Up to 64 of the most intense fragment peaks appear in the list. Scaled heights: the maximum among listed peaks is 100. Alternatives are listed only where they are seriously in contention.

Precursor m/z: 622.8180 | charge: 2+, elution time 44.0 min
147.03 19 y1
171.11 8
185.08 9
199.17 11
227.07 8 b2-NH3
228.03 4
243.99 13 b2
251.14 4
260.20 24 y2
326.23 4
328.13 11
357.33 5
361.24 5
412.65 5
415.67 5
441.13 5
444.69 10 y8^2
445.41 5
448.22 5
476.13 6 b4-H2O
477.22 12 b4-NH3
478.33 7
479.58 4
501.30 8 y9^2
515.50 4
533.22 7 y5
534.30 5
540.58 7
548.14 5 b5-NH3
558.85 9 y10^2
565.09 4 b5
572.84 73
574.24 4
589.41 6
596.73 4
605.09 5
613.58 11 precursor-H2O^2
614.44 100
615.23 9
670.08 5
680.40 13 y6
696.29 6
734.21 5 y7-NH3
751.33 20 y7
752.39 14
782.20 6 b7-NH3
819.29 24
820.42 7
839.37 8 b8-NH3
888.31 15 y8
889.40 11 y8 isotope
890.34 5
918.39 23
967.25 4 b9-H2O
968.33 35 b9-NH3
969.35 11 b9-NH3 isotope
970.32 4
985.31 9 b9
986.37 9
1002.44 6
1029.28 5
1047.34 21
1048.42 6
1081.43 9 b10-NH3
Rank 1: QDIHAFSGEIK (confident, 99%)
Mods: none
Explained intensity: 39%
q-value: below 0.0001
Protein: DAK2 domain fusion protein YloV (HMPREF0389_00868, D6GQ93)
Position in protein: 223-233

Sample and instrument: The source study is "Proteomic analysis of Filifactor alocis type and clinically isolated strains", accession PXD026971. The biological source of the sample is Filifactor alocis. Sample conditions: material: cells; medium: fastidious anaerobe agar; time: 3 days; extract: tryptic digest (PreOmics iST). Enzymatic digestion was performed using trypsin. Which instrument and fragmentation? Orbitrap Fusion and HCD. Fragment tolerance: 0.5 m/z.